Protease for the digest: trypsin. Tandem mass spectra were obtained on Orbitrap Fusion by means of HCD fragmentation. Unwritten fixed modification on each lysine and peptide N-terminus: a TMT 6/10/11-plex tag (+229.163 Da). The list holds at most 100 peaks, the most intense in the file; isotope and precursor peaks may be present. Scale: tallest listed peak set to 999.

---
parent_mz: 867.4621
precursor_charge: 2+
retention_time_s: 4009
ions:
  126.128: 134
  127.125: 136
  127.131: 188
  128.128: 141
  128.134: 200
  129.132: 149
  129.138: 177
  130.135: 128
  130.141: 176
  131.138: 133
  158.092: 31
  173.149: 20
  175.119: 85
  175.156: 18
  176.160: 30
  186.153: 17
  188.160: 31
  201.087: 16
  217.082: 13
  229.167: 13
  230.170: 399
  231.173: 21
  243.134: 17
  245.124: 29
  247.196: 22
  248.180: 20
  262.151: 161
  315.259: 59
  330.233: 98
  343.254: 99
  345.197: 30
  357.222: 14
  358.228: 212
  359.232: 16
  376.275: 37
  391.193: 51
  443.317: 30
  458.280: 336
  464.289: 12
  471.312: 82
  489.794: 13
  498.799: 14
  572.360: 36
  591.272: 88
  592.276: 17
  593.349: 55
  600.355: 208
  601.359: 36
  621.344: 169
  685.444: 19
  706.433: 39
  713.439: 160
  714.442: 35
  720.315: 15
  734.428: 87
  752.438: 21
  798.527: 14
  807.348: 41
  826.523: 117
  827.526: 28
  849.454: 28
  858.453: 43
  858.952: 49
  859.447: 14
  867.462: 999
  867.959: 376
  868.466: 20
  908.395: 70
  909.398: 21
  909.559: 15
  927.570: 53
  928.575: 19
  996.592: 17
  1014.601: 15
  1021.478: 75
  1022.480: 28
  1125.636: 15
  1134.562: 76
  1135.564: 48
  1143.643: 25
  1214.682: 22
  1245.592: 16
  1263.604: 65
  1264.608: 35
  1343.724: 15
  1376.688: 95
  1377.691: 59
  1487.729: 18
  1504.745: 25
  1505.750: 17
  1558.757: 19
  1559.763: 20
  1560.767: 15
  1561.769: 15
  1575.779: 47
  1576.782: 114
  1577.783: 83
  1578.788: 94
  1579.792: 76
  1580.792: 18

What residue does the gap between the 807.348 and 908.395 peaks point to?
Difference 101.047, in line with threonine (T) (residue mass 101.048).

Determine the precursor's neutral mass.
Neutral mass = 2 × (m/z − 1.00728) = 1732.910 Da.

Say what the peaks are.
[(175.12, "y_1"), (262.15, "y_2"), (391.19, "y_3"), (591.27, "y_5"), (720.32, "y_6"), (807.35, "y_7"), (908.40, "y_8"), (1021.48, "y_9"), (1134.56, "y_10"), (1263.60, "y_11"), (1376.69, "y_12"), (358.23, "b_1"), (471.31, "b_2"), (600.36, "b_3"), (713.44, "b_4"), (826.52, "b_5"), (927.57, "b_6"), (1014.60, "b_7"), (1143.64, "b_8"), (1214.68, "b_9"), (1343.72, "b_10"), (158.09, "y_1-NH3"), (245.12, "y_2-NH3"), (1245.59, "y_11-H2O"), (909.56, "b_6-H2O"), (996.59, "b_7-H2O"), (1125.64, "b_8-H2O"), (330.23, "a_1"), (443.32, "a_2"), (572.36, "a_3"), (685.44, "a_4"), (798.53, "a_5"), (858.45, "parent-H2O++"), (858.95, "parent-NH3++"), (867.46, "parent++"), (201.09, "int. EA"), (217.08, "int. SE"), (243.13, "int. LE"), (230.17, "intact tag"), (126.13, "reporter"), (127.13, "reporter"), (127.13, "reporter"), (128.13, "reporter"), (128.13, "reporter"), (129.13, "reporter"), (129.14, "reporter"), (130.14, "reporter"), (130.14, "reporter"), (131.14, "reporter"), (231.17, "intact tag M+1"), (359.23, "b_1 M+1"), (592.28, "y_5 M+1"), (601.36, "b_3 M+1"), (714.44, "b_4 M+1"), (827.53, "b_5 M+1"), (859.45, "parent-NH3++ M+1"), (867.96, "parent++ M+1"), (868.47, "parent++ M+2"), (909.40, "y_8 M+1"), (928.58, "b_6 M+1"), (1022.48, "y_9 M+1"), (1135.56, "y_10 M+1"), (1264.61, "y_11 M+1"), (1377.69, "y_12 M+1")]

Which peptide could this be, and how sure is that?
QLELLTSEAEESR, 99%

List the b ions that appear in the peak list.
b1, b2, b3, b4, b5, b6, b7, b8, b9 and b10.

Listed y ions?
y1, y2, y3, y5, y6, y7, y8, y9, y10, y11 and y12.

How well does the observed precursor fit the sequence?
The error is +2.9 ppm, given a calculated m/z of 867.4596.

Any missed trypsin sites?
No missed cleavages.